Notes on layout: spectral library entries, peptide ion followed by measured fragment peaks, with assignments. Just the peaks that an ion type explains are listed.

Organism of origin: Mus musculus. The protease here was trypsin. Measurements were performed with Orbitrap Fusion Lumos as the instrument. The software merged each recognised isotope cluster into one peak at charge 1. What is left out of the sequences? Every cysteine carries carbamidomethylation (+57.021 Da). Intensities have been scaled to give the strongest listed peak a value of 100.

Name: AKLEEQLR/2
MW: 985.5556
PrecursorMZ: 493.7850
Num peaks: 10
175.119 4 y(1)
200.139 14 b(2)
295.212 3 b(3)-18
313.223 4 b(3)
416.261 2 y(3)
485.276 2 precursor-17(2+)
545.303 9 y(4)
674.346 28 y(5)
787.429 84 y(6)
986.566 100 precursor
Reliability: good

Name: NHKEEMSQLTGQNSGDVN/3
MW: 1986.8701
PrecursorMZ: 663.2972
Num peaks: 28
133.061 29 y(1)
202.081 2 internal-NS
215.102 2 y(2)-17
232.129 5 y(2)
252.108 4 b(2)
260.087 2 internal-SGD
374.130 3 internal-NSGD
492.713 2 b(8)(2+)
638.287 2 b(5)
769.329 2 b(6)
856.365 2 b(7)
869.875 3 b(16)-18(2+)
919.901 5 b(17)-17(2+)
984.416 4 b(8)
1097.501 12 b(9)
1180.541 3 b(10)-18
1198.547 13 b(10)
1383.627 14 b(12)
1480.642 3 b(13)-17
1497.673 15 b(13)
1566.691 4 b(14)-18
1584.700 8 b(14)
1623.702 2 b(15)-18
1641.719 2 b(15)
1739.730 25 b(16)-17
1756.751 100 b(16)
1827.832 9 a(17)
1855.821 22 b(17)
Reliability: firm

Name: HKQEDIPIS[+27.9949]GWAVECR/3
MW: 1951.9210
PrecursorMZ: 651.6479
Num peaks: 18
143.118 9 internal-AV-28
159.091 9 Imm-W
171.113 15 internal-AV
464.192 10 y(3)
563.259 29 y(4)
634.297 58 y(5)
733.360 11 b(6)-18
751.372 50 b(6)
820.378 16 y(6)
848.423 37 b(7)
877.403 20 y(7)
992.423 100 y(8)
1105.509 22 y(9)
1133.560 10 b(10)
1202.560 72 y(10)
1291.644 12 a(11)
1319.641 8 b(11)
1390.675 14 b(12)
Reliability: good